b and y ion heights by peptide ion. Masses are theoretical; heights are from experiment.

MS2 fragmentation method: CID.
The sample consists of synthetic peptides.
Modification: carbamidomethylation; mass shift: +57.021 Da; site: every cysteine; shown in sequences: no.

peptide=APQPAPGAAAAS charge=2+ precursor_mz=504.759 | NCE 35
1) [465.246,999] "b5+"
2) [544.273,926] "y7+"
3) [447.220,512] "y6+"
4) [832.431,268] "b10+"
5) [712.362,171] "y9+"
6) [903.468,146] "b11+"
7) [297.156,98] "b3+"
8) [690.357,98] "b8+"
9) [761.394,98] "b9+"
10) [177.087,73] "y2+"
11) [319.161,73] "y4+"
12) [619.320,49] "b7+"
13) [840.421,49] "y10+"
14) [248.124,24] "y3+"
15) [390.198,24] "y5+"
16) [562.298,24] "b6+"

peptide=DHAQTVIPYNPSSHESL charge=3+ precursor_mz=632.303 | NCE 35
1) [565.759,999] "y10++"
2) [765.389,579] "b7+"
3) [882.403,290] "b16++"
4) [383.198,250] "b7++"
5) [652.305,170] "b6+"
6) [756.352,170] "y7+"
7) [1130.511,160] "y10+"
8) [570.278,110] "b10++"
9) [870.395,80] "y8+"
10) [513.256,70] "b9++"
11) [622.301,70] "y11++"
12) [378.680,60] "y7++"
13) [553.237,60] "b5+"
14) [435.701,50] "y8++"
15) [618.804,50] "b11++"
16) [838.887,40] "b15++"
17) [286.637,30] "y5++"
18) [431.725,30] "b8++"
19) [517.233,30] "y9++"
20) [1025.505,30] "b9+"
21) [326.656,20] "b6++"
22) [485.235,20] "y4+"
23) [572.267,20] "y5+"
24) [659.299,20] "y6+"
25) [662.320,20] "b12++"
26) [705.836,20] "b13++"
27) [774.365,20] "b14++"
28) [1033.458,20] "y9+"
29) [1139.548,20] "b10+"
30) [253.093,10] "b2+"
31) [452.189,10] "b4+"
32) [722.359,10] "y13++"

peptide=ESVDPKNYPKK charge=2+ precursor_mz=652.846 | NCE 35
1) [874.515,999] "y7+"
2) [437.761,869] "y7++"
3) [431.177,140] "b4+"
4) [372.261,120] "y3+"
5) [588.325,110] "y10++"
6) [933.431,100] "b8+"
7) [544.809,90] "y9++"
8) [989.541,90] "y8+"
9) [535.324,60] "y4+"
10) [579.793,60] "b10++"
11) [1158.579,60] "b10+"
12) [495.274,30] "y8++"
13) [389.235,20] "y6++"
14) [770.368,20] "b7+"
15) [777.462,20] "y6+"
16) [217.082,10] "b2+"
17) [275.208,10] "y2+"
18) [1088.610,10] "y9+"